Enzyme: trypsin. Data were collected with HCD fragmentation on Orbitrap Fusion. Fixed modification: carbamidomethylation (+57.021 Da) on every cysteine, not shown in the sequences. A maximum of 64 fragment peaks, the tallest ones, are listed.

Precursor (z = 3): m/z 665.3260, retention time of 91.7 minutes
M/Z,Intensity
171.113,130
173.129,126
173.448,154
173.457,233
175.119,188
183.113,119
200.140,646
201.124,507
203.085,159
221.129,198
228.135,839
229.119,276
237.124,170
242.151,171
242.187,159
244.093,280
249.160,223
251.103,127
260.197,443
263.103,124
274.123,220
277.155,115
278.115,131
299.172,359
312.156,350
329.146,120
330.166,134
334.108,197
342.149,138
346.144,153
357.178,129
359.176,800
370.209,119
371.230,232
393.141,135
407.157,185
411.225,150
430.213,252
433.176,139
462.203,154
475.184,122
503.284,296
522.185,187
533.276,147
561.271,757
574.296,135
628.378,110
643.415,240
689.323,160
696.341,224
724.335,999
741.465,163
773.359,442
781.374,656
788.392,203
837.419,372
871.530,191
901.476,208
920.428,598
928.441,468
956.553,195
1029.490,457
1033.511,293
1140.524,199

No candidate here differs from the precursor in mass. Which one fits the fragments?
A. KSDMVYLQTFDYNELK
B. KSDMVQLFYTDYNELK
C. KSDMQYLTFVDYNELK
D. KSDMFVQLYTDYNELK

Choice A, KSDMVYLQTFDYNELK. Matched fragment ions of the b and y series: 9 for A, 6 for B, 4 for C and 4 for D.

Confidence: very high
What each peak is: [(242.187, "y2-H2O"), (260.197, "y2"), (334.108, "internal SDM"), (346.144, "internal DMV"), (357.178, "internal NEL"), (371.230, "y3-H2O"), (393.141, "internal DYN"), (407.157, "internal YNE"), (433.176, "internal SDMV"), (462.203, "b4"), (503.284, "y4"), (522.185, "internal DYNE"), (533.276, "a5"), (561.271, "b5"), (696.341, "a6"), (724.335, "b6"), (781.374, "y6"), (837.419, "b7"), (928.441, "y7"), (1029.490, "y8"), (1140.524, "y9-NH3")]